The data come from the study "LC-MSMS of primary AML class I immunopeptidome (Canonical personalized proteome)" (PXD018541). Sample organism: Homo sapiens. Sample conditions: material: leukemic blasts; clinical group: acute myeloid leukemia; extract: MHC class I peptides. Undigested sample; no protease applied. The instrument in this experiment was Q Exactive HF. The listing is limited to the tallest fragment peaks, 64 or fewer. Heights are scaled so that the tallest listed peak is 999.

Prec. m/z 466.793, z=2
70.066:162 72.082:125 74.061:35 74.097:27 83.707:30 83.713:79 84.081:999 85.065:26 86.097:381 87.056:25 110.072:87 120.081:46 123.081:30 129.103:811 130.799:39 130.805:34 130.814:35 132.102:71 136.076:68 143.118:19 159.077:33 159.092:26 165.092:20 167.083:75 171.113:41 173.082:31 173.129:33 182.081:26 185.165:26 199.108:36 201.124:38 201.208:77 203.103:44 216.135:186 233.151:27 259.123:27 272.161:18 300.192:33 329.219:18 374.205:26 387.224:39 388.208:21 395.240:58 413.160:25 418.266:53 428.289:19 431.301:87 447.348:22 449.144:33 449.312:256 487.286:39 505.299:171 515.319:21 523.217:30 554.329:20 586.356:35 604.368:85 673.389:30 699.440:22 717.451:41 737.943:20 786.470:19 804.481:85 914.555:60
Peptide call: KSLVSKGTL (confidence 99%)
PTMs: none | Elemental formula: C41H77N11O13 | Share of listed intensity explained: 50% | Measured neutral mass: 931.571 Da | Order taken from the database: K6-G7
Assigned peaks: 72.082 = Imm-V; 74.061 = Imm-T; 84.081 = Imm-K-NH3; 86.097 = Imm-L/I; 132.102 = y1; 199.108 = b2-NH3; 201.124 = y4-NH3++; 216.135 = b2; 233.151 = y2; 272.161 = y3-H2O; 300.192 = SLV internal; 329.219 = b3; 374.205 = SKGT internal; 387.224 = SLVS internal; 418.266 = y4; 428.289 = b4; 487.286 = y5-H2O; 505.299 = y5; 515.319 = b5; 586.356 = y6-H2O; 604.368 = y6; 699.440 = y7-H2O; 717.451 = y7; 786.470 = y8-H2O; 804.481 = y8